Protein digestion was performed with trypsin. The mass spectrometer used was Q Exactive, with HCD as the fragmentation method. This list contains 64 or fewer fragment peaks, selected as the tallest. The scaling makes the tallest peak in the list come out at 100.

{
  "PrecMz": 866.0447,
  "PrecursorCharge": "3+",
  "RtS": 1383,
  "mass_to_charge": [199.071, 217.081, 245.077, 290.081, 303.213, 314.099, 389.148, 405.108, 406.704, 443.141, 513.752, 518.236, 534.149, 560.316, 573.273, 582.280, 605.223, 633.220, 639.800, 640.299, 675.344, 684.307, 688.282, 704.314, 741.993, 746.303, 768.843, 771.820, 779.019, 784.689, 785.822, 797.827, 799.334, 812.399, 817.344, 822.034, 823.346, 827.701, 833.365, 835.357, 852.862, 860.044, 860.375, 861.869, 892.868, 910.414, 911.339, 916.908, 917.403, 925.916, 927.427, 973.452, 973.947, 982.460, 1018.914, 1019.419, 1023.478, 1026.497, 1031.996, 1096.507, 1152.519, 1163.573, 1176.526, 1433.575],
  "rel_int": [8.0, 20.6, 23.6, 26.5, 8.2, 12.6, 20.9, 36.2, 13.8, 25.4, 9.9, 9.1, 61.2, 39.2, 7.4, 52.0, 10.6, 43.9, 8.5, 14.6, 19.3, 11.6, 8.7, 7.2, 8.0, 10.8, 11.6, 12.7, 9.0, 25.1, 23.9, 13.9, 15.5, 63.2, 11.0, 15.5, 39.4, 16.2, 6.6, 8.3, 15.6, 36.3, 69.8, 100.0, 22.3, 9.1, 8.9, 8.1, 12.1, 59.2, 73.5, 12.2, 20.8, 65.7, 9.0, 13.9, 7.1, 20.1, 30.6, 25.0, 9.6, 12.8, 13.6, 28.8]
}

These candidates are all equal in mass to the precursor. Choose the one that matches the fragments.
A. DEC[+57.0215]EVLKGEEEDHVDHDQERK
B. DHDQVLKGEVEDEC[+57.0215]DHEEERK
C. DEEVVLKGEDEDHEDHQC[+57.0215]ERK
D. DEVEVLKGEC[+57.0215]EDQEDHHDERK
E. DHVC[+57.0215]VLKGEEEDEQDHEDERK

A = DEC[+57.0215]EVLKGEEEDHVDHDQERK. Ion types: b and y; matched: 29 for A, 1 for B, 4 for C, 4 for D and 1 for E.

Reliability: 0.99
Marked peaks: y2 (303.213), y4 (560.316), y5 (675.344), y6 (812.399), y6 2+ (406.704), y7 (927.427), y8 (1026.497), y8 2+ (513.752), y9 2+ (582.280), y10 2+ (639.800), y11 2+ (704.314), y12 2+ (768.843), y13 2+ (833.365), y14 2+ (861.869), y15 2+ (925.916), y16 2+ (982.460), y17 2+ (1031.996), y18 2+ (1096.507), y19 2+ (1176.526), y19 3+ (784.689), y20 3+ (827.701), b2 (245.077), b3 (405.108), b4 (534.149), b5 (633.220), b6 (746.303), b12 (1433.575), b13 2+ (785.822), b14 2+ (835.357), b15 2+ (892.868), b17 2+ (1018.914), y9-H2O 2+ (573.273), y14-H2O 2+ (852.862), y15-H2O 2+ (916.908), y15-NH3 2+ (917.403), y16-H2O 2+ (973.452), y16-NH3 2+ (973.947), y17-NH3 2+ (1023.478), a2 (217.081), a5 (605.223), precursor-H2O 3+ (860.044), precursor-NH3 3+ (860.375), int EC[+57.0215] (290.081), int C[+57.0215]EV (389.148), b17 2+ M+1 (1019.419)